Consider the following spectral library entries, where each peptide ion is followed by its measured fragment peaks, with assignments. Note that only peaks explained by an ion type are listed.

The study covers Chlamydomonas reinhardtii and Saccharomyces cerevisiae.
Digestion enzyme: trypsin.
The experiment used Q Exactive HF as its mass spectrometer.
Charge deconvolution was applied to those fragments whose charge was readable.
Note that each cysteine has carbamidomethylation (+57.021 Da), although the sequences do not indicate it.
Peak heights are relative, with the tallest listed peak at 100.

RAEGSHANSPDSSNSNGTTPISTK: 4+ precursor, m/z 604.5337
[173.092,28.8] = internal AE-CO
[185.093,6.5] = internal SP
[201.087,20.0] = internal AE
[201.124,8.6] = internal IS
[202.082,20.4] = internal NS
[213.087,7.7] = internal PD
[248.160,7.7] = y2
[282.108,8.1] = internal SPD-H2O
[300.119,8.9] = internal SPD
[335.193,46.8] = y3
[545.330,100.0] = y5
[553.237,12.3] = b11-NH3^2
[638.302,50.5] = b6
[646.377,42.0] = y6
[648.785,9.1] = b13^2
[709.335,25.1] = b7
[747.422,12.3] = y7
[786.435,10.3] = y8-H2O
[804.448,39.7] = y8
[823.385,47.8] = b8
[892.397,32.9] = b9-H2O
[910.413,87.9] = b9
[988.503,9.0] = y10-NH3
[1122.495,72.1] = b11
[1191.516,39.2] = b12-H2O
[1278.548,39.4] = b13-H2O
[1392.586,17.2] = b14-H2O
[1410.599,20.2] = b14
Probability: 0.99

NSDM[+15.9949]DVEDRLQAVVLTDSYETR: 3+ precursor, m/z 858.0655
[187.145,4.6] = internal LT-CO
[201.124,16.5] = internal VE-CO
[202.083,15.3] = b2
[215.141,6.2] = internal LT
[229.120,7.6] = internal VE
[242.150,5.8] = internal LQ
[276.167,15.8] = y2
[568.272,4.6] = y4
[655.305,53.1] = y5
[660.277,13.2] = b11^2
[686.792,7.3] = b12-H2O^2
[687.282,7.3] = b12-NH3^2
[745.334,7.4] = b13^2
[770.332,35.1] = y6
[871.379,99.5] = y7
[883.466,8.4] = y15^2
[947.973,22.0] = y16^2
[984.461,100.0] = y8
[997.502,7.8] = y17^2
[1055.014,14.8] = y18^2
[1083.530,81.6] = y9
[1182.596,23.3] = y10
[1253.643,13.4] = y11
[1373.575,7.3] = b12-NH3
[1390.590,35.8] = b12
[1650.877,14.9] = y14
[2192.084,10.6] = y19-CH4SO
Probability: 0.99

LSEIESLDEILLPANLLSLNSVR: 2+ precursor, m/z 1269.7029
[175.120,2.2] = y1
[243.134,1.3] = internal EI
[312.156,2.7] = b3-H2O
[330.167,3.9] = b3
[358.160,1.2] = internal LDE
[361.219,1.3] = y3
[425.239,1.2] = b4-H2O
[443.251,2.0] = b4
[459.209,2.0] = internal SEIE
[475.263,1.5] = y4
[554.281,1.3] = b5-H2O
[572.294,2.5] = b5
[641.315,2.3] = b6-H2O
[659.328,1.9] = b6
[675.375,3.1] = y6
[754.394,1.3] = b7-H2O
[772.417,1.3] = b7
[788.467,1.5] = y7
[869.424,1.4] = b8-H2O
[887.440,3.0] = b8
[998.465,4.7] = b9-H2O
[1015.583,1.3] = y9
[1016.474,6.4] = b9
[1111.557,3.7] = b10-H2O
[1129.563,5.7] = b10
[1166.656,2.2] = y11-NH3
[1183.679,100.0] = y11
[1242.638,1.3] = b11
[1279.742,1.0] = y12-NH3
[1296.761,27.3] = y12
[1409.846,25.5] = y13
[1522.928,7.5] = y14
[1651.981,2.5] = y15
[1767.007,9.4] = y16
[1880.072,1.1] = y17
[1967.124,3.2] = y18
Probability: 0.98

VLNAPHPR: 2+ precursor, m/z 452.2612
[70.066,37.1] = imm(P)
[72.081,67.2] = imm(V)
[86.097,100.0] = imm(L/I)
[87.056,9.1] = imm(N)
[110.072,7.7] = imm(H)
[112.087,5.8] = imm(R-NH3)
[158.092,12.5] = y1-NH3
[175.119,29.7] = y1
[185.165,85.9] = a2
[186.087,7.2] = internal NA
[213.160,28.7] = b2
[228.134,11.4] = internal LN
[235.119,7.2] = internal PH
[255.146,6.0] = y2-NH3
[272.172,37.2] = y2
[299.169,5.0] = internal LNA
[346.185,5.5] = y6^2
[506.284,72.1] = y4
[577.320,21.2] = y5
[691.363,58.4] = y6
[787.423,6.3] = y7-NH3
[804.447,14.2] = y7
Probability: 0.99

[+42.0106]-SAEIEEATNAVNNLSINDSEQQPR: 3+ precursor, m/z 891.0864
[183.077,23.8] = b2-H2O
[201.087,39.7] = b2
[201.124,2.5] = internal LS
[215.140,2.9] = internal EI-CO
[216.098,2.6] = internal TN
[228.134,3.0] = internal NL
[229.093,4.6] = internal NN
[243.134,9.7] = internal EI
[255.145,3.3] = y2-NH3
[259.091,3.0] = internal EE
[272.172,36.0] = y2
[287.135,6.3] = internal ATN
[302.134,5.7] = a3
[312.118,4.9] = b3-H2O
[314.170,3.1] = internal AEI
[330.129,90.3] = b3
[358.171,4.1] = internal ATNA
[372.177,7.0] = internal EIE
[400.230,10.9] = y3
[415.220,6.2] = a4
[425.203,3.6] = b4-H2O
[443.213,43.7] = b4
[528.288,13.2] = y4
[554.245,2.8] = b5-H2O
[572.256,21.1] = b5
[657.332,7.4] = y5
[701.295,12.5] = b6
[744.363,35.3] = y6
[772.338,7.9] = b7
[798.397,2.6] = y14-H2O^2
[855.369,2.5] = b8-H2O
[859.390,21.9] = y7
[956.408,6.1] = y8-NH3
[973.432,74.1] = y8
[1040.458,4.1] = b10-H2O
[1058.462,18.0] = b10
[1069.486,2.4] = y9-NH3
[1086.516,35.5] = y9
[1139.510,2.6] = b11-H2O
[1156.526,13.7] = y10-NH3
[1173.549,100.0] = y10
[1268.617,3.6] = y11-H2O
[1286.631,14.9] = y11
[1382.664,2.5] = y12-H2O
[1400.678,7.1] = y12
[1480.678,2.6] = b14-H2O
[1497.695,5.1] = y13-NH3
[1514.719,33.1] = y13
[1613.780,10.4] = y14
[1684.822,2.8] = y15
Probability: 0.99